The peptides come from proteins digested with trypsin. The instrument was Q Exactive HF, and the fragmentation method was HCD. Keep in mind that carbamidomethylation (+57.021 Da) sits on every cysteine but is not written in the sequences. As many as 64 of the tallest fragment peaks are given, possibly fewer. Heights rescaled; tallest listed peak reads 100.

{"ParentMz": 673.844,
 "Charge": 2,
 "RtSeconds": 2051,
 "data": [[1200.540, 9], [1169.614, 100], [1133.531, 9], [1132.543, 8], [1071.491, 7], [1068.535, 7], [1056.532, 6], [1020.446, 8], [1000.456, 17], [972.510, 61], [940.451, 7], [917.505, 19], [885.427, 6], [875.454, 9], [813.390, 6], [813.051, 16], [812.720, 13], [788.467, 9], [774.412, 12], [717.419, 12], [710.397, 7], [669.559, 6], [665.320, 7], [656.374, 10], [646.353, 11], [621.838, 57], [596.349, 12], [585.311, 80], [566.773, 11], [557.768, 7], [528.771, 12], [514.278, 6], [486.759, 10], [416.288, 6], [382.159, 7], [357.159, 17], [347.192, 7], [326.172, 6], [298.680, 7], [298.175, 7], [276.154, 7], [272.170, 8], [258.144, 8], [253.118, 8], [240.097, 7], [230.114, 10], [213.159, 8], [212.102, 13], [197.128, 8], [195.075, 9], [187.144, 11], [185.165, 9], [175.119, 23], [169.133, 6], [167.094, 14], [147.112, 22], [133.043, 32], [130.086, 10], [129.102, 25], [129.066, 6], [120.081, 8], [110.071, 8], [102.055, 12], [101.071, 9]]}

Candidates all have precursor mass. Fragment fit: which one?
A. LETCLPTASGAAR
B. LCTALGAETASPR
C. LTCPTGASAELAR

(C)

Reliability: secure
Interpreted peaks:
102.06,E immonium
133.04,C(cam) immonium
175.12,y1
187.14,a2
197.13,b2-H2O
212.10,internal TGA-H2O
230.11,internal TGA
357.16,b3-H2O
486.76,y10 2+
557.77,y11-H2O 2+
566.77,y11 2+
646.35,y6
665.32,prec-NH3 2+
774.41,y8
875.45,y9
972.51,y10
1132.54,y11